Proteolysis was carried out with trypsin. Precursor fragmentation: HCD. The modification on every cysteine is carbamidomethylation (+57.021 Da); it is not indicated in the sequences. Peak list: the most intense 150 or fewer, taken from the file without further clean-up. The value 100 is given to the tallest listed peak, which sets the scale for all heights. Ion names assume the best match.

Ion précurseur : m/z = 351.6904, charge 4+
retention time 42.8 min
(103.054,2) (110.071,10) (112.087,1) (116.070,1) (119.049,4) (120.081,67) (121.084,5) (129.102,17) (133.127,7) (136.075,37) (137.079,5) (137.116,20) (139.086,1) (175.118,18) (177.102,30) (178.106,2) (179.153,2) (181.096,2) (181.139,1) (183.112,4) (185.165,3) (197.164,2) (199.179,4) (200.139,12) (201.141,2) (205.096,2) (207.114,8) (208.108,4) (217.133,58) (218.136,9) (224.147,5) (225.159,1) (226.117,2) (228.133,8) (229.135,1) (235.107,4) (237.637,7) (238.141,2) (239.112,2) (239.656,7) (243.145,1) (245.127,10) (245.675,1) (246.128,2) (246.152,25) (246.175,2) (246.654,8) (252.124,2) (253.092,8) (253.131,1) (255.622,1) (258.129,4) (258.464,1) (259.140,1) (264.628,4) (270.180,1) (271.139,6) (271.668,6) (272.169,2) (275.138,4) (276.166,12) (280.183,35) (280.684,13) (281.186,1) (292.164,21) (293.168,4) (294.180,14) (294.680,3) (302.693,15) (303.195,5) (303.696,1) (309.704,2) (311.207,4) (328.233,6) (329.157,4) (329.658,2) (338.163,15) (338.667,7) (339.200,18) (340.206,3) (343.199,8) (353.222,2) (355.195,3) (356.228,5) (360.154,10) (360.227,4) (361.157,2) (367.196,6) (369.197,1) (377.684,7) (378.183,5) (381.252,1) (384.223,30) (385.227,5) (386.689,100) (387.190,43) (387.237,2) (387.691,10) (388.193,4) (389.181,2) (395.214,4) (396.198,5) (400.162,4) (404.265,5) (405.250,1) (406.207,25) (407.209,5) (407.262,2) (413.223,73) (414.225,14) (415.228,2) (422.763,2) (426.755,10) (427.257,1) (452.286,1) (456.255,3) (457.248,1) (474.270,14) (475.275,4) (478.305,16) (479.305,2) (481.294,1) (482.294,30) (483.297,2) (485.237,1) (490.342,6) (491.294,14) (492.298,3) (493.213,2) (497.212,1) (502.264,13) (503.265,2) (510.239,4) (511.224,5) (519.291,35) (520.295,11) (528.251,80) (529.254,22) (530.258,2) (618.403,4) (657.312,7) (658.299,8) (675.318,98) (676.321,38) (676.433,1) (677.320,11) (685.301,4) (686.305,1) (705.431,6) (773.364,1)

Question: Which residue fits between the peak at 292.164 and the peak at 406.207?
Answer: A residue mass of 114.043, that of asparagine (N), matches the observed gap of 114.043.

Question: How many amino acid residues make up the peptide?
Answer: Its length is 11 residues.

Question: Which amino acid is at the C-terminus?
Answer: Residue: arginine (R).

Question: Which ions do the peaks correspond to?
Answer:
175.118 y1
276.166 y2
413.223 y3
207.114 y3++
528.251 y4
264.628 y4++
675.318 y5
338.163 y5++
386.689 y6++
258.129 y6+++
292.164 b2
406.207 b3
519.291 b4
259.140 y2-NH3
395.214 y3-H2O
396.198 y3-NH3
510.239 y4-H2O
511.224 y4-NH3
255.622 y4-H2O++
657.312 y5-H2O
329.157 y5-H2O++
377.684 y6-H2O++
275.138 b2-NH3
389.181 b3-NH3
502.264 b4-NH3
491.294 a4
200.139 internal-NI-CO
217.133 internal-PF-CO
228.133 internal-NI
239.112 internal-HT
243.145 internal-KN
245.127 internal-PF
253.092 internal-DH
356.228 internal-KNI
360.154 internal-PFD
400.162 internal-FDH
497.212 internal-PFDH
110.071 Imm-H
112.087 Imm-R-NH3
120.081 Imm-F
136.075 Imm-Y
121.084 Imm-F iso1
137.079 Imm-Y iso1
201.141 internal-NI-CO iso1
218.136 internal-PF-CO iso1
229.135 internal-NI iso1
246.128 internal-PF iso1
258.464 y6+++ iso1
293.168 b2 iso1
329.658 y5-H2O++ iso1
338.667 y5++ iso1
361.157 internal-PFD iso1
378.183 y6-H2O++ iso1
387.190 y6++ iso1
387.691 y6++ iso2
388.193 y6++ iso3
407.209 b3 iso1
414.225 y3 iso1
415.228 y3 iso2
492.298 a4 iso1
503.265 b4-NH3 iso1
520.295 b4 iso1
529.254 y4 iso1
530.258 y4 iso2
676.321 y5 iso1
677.320 y5 iso2

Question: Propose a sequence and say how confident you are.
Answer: YKNILPFDHTR
Assignment confidence: very strong

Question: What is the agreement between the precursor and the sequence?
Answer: Computed m/z 351.6912, giving -2.3 ppm error.

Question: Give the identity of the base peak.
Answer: That's y6++ at m/z 386.689, in other words the last 6 residues (PFDHTR), charge 2+.

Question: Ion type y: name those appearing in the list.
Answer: y1, y2, y3, y4, y5 and y6.